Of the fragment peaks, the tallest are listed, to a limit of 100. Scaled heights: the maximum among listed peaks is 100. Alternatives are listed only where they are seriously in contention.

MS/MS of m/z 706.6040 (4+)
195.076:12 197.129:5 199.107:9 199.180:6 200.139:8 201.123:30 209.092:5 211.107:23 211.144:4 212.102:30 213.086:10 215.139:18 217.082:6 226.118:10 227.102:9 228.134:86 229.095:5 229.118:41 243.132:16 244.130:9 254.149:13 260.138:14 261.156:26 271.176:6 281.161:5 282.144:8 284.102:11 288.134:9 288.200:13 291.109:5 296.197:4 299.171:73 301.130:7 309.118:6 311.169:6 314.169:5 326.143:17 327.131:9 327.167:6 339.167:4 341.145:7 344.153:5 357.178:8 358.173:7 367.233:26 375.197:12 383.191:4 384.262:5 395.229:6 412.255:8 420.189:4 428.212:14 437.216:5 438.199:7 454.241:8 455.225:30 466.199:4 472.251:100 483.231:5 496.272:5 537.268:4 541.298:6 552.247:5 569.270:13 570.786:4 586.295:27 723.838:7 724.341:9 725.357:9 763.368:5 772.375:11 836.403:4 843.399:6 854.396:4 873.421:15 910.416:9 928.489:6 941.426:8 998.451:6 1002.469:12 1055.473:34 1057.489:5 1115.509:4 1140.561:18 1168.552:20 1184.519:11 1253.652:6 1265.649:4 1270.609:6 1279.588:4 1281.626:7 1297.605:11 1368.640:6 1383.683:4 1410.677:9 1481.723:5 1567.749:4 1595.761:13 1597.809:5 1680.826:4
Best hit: LNALEPDNRIESEGGLIETWNPNNK
Confidence in the match: high
Modifications: none | Theoretical neutral mass: 2822.3835 Da | Precursor mass error: +1.2 ppm | Order not fixed by the main ion series: L1-N2, P6-E11, S12-E13, N24-K25
Fragment matches:
mz,ion
199.107,internal EP-CO
200.139,a2
209.092,internal EP-H2O
211.107,b2-NH3
212.102,internal NP
213.086,internal PD
215.139,internal LE-CO
217.082,internal ES
227.102,internal EP
228.134,b2
229.095,internal NN
243.132,internal LE
244.130,y2-NH3
260.138,internal TW-CO
261.156,y2
271.176,a3
281.161,b3-H2O
282.144,b3-NH3
288.134,internal TW
299.171,b3
301.130,internal WN
314.169,internal ALE
326.143,internal NPN
327.131,internal PDN
357.178,internal EGGL
358.173,y3-NH3
375.197,y3
384.262,a4
395.229,b4-NH3
412.255,b4
428.212,y7-H2O++
437.216,y7++
454.241,y4-H2O
455.225,y4-NH3
472.251,y4
483.231,internal PDNR
541.298,b5
569.270,y5-NH3
586.295,y5
725.357,internal PDNRIE
772.375,y6
873.421,y7
1002.469,y8
1265.649,b11
1481.723,b13
1595.761,b15

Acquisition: For digestion, trypsin was used. Ions fragmented via HCD.